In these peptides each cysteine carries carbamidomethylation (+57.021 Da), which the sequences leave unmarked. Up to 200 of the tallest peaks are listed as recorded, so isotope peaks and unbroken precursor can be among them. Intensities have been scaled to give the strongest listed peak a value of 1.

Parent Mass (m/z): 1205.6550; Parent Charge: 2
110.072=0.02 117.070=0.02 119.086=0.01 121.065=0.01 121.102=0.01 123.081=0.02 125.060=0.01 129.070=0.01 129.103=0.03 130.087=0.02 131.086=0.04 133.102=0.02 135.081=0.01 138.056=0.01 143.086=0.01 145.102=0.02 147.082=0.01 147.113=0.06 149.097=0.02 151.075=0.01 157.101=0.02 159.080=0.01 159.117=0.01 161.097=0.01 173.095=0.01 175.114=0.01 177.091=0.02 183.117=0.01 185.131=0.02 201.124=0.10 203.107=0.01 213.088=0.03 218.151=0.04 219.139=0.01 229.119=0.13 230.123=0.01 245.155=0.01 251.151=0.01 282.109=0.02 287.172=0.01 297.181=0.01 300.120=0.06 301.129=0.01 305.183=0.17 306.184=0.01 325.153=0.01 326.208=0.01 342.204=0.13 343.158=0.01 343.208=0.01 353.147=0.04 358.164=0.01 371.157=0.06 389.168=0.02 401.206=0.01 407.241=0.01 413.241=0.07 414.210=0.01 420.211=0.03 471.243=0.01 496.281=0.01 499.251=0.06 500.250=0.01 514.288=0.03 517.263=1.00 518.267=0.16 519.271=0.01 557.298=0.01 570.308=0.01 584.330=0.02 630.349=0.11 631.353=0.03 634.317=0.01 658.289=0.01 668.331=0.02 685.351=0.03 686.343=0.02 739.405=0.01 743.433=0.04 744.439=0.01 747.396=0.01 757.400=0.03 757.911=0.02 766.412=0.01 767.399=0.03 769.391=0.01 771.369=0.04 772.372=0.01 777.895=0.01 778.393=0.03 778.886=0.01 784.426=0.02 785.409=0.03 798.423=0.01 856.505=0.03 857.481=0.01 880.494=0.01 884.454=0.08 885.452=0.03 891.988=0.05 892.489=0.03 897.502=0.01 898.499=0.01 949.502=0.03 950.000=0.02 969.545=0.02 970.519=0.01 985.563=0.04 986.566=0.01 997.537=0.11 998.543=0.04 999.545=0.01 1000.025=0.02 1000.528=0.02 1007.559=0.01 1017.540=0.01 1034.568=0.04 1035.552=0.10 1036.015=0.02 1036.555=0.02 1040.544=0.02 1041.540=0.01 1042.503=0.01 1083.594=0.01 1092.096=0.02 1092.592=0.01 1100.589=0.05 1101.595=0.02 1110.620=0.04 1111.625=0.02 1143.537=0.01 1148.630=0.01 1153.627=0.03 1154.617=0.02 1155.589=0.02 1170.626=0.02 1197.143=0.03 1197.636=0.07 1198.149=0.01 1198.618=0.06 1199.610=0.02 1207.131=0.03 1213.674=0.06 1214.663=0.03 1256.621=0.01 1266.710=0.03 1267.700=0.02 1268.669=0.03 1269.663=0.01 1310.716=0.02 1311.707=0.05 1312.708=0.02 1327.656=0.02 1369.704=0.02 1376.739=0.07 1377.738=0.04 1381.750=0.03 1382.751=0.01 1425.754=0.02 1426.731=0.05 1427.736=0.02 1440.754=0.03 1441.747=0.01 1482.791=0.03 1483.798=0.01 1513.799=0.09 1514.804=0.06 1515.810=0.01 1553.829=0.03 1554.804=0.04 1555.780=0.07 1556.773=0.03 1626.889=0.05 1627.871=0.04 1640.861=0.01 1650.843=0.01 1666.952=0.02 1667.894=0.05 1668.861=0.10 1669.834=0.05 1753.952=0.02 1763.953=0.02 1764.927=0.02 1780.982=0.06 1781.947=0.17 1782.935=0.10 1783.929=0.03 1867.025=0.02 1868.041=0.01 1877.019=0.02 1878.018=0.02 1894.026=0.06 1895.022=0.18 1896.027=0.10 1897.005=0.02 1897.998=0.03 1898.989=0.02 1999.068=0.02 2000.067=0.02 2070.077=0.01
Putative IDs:
* DILATNGVIHYIDELLIPDSAK (99%)
Precursor mass error: +6.8 ppm
Intensity explained: 53%
Cleavages seen: 20 of 21
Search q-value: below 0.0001
Source protein: Transforming growth factor-beta-induced protein ig-h3 (TGFBI, Q15582)
Organism: Homo sapiens
Residues whose order the peaks leave open: D1-I2
Explained peaks: y_1 (147.113); y_2 (218.151); y_3 (305.183); y_4 (420.211); y_5 (517.263); y_6 (630.349); y_7 (743.433); y_9 (985.563); y_10 (1100.589); y_11 (1213.674); y_12 (1376.739); y_13 (1513.799); y_13^2+ (757.400); y_14 (1626.889); y_16^2+ (891.988); y_17 (1897.005); b_2 (229.119); b_3 (342.204); b_4 (413.241); b_5 (514.288); b_7 (685.351); b_8 (784.426); b_9 (897.502); b_10 (1034.568); b_11 (1197.636); b_12 (1310.716); b_13 (1425.754); b_14 (1554.804); b_14^2+ (777.895); b_17 (1894.026); y_1-18 (129.103); y_1-17 (130.087); y_3-18 (287.172); y_5-18 (499.251); b_5-18 (496.281); b_7-17 (668.331); b_8-18 (766.412); b_8-17 (767.399); b_10-17 (1017.540); b_14-17^2+ (769.391); b_15-17 (1650.843); b_17-17 (1877.019); a_2 (201.124); parent-17^2+ (1197.143); internal AT (173.095); internal LA (185.131); internal PD (213.088); internal IH (251.151); internal PDS-18 (282.109); internal PDS (300.120); internal HY (301.129); internal IDE (358.164); internal PDSA (371.157); internal GVIH (407.241); Imm-H (110.072); b_2 M+1 (230.123); y_3 M+1 (306.184); b_3 M+1 (343.208); y_5-18 M+1 (500.250); y_5 M+1 (518.267); y_5 M+2 (519.271); y_6 M+1 (631.353); y_7 M+1 (744.439); y_16^2+ M+1 (892.489); b_9 M+1 (898.499); y_9 M+1 (986.566); y_10 M+1 (1101.595); y_12 M+1 (1377.738); y_13 M+1 (1514.804); y_13 M+2 (1515.810); b_17-17 M+1 (1878.018); y_17 M+1 (1897.998); y_17 M+2 (1898.989)

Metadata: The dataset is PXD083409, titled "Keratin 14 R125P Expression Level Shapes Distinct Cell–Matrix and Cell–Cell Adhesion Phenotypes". Organism: Homo sapiens. The study asks how the expression level of the dominant keratin 14 R125P mutation, which causes epidermolysis bullosa simplex, reshapes the adhesome and matrisome. Integrin adhesion complexes were isolated from isogenic human keratinocyte lines expressing defined ratios of wild-type and mutant K14 and quantified by label-free spectral-count proteomics. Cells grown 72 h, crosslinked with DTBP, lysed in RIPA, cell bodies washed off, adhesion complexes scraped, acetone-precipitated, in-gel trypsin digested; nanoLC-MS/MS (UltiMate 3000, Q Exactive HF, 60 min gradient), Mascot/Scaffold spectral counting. Sample conditions: material: integrin adhesion complexes from keratinocytes; time: 72 h culture; extract: DTBP-crosslinked integrin adhesion complex isolation, in-gel trypsin digestion. The digestion used trypsin. The instrument in this experiment was Q Exactive HF.